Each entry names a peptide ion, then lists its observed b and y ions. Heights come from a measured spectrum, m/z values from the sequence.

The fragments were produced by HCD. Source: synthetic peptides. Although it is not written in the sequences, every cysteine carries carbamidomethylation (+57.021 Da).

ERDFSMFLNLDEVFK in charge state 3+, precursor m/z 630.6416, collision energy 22
147.11 7 y1+
294.18 8 y2+
383.66 4 b6++
393.25 2 y3+
432.73 13 y7++
457.20 30 b7++
489.27 21 y8++
513.74 20 b8++
522.29 4 y4+
548.25 1 b4+
562.80 12 y9++
570.76 13 b9++
627.30 12 b10++
628.32 3 y10++
635.28 13 b5+
637.32 42 y5+
749.34 5 b12++
750.40 33 y6+
766.32 59 b6+
798.87 3 b13++
864.45 100 y7+
913.39 75 b7+
977.53 33 y8+
1026.47 16 b8+
1124.60 8 y9+
1140.51 7 b9+

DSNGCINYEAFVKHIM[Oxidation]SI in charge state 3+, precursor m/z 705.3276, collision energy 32
110.07 33 imm H
132.10 41 y1+
203.07 93 b2+
219.13 29 y2+
366.17 43 y3+
374.13 37 b4+
479.25 12 y4+
531.29 19 y9++
595.82 26 y10++
616.31 56 y5+
677.35 50 y11++
734.37 100 y12++
744.41 66 y6+
790.91 79 y13++
843.48 49 y7+
870.93 23 y14++
899.44 55 y15++
948.42 17 b16++
956.46 22 y16++
990.54 41 y8+
1061.58 52 y9+
1190.62 32 y10+
1353.69 18 y11+

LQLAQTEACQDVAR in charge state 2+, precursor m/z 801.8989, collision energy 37
175.12 21 y1+
242.15 100 b2+
246.16 10 y2+
345.22 30 y3+
355.23 19 b3+
426.27 3 b4+
460.25 6 y4+
588.31 6 y5+
748.34 14 y6+
819.38 36 y7+
948.42 25 y8+
1049.47 46 y9+
1177.53 25 y10+
1248.56 43 y11+
1361.65 35 y12+
1489.71 2 y13+

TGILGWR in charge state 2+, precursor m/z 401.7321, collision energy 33
159.08 21 b2+
175.12 100 y1+
266.16 2 y4++
272.16 16 b3+
361.20 5 y2+
418.22 62 y3+
531.30 97 y4+
644.39 20 y5+
701.41 25 y6+

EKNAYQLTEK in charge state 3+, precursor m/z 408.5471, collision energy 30
147.11 50 y1+
189.11 3 y3++
245.65 3 y4++
258.14 48 b2+
276.16 39 y2+
303.65 2 b5++
372.19 20 b3+
377.20 100 y3+
391.21 3 y6++
443.22 24 b4+
490.29 86 y4+
606.29 15 b5+
618.35 23 y5+
734.35 8 b6+
781.41 8 y6+
852.45 6 y7+

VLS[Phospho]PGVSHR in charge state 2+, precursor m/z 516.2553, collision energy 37
175.12 34 y1+
213.16 14 b2+
249.64 2 y4++
278.15 3 y5++
312.18 9 y2+
326.68 38 y6++
380.16 8 b3+
399.21 40 y3+
498.28 51 y4+
555.30 61 y5+
652.35 100 y6+

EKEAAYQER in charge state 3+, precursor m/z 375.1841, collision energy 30
175.12 62 y1+
258.14 6 b2+
304.16 45 y2+
369.18 13 y6++
432.22 100 y3+
458.22 5 b4+
529.26 7 b5+
595.28 42 y4+

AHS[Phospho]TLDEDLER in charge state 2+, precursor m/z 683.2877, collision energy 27
175.12 12 y1+
209.10 100 b2+
304.16 4 y2+
376.10 8 b3+
417.25 16 y3+
532.27 7 y4+
590.23 5 b5+
647.77 49 y10++
661.32 18 y5+
705.26 5 b6+
776.34 29 y6+
889.43 19 y7+
990.47 40 y8+
1157.47 60 y9+

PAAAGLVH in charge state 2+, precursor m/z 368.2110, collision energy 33
156.08 100 y1+
169.10 19 b2+
240.13 10 b3+
255.15 21 y2+
311.17 2 b4+
368.19 4 b5+
425.25 4 y4+
481.28 3 b6+
496.29 4 y5+
567.32 6 y6+
638.36 7 y7+

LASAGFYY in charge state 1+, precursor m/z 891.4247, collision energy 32
182.08 4 y1+
185.13 18 b2+
272.16 26 b3+
345.14 100 y2+
400.22 19 b5+
547.29 12 b6+
710.35 6 b7+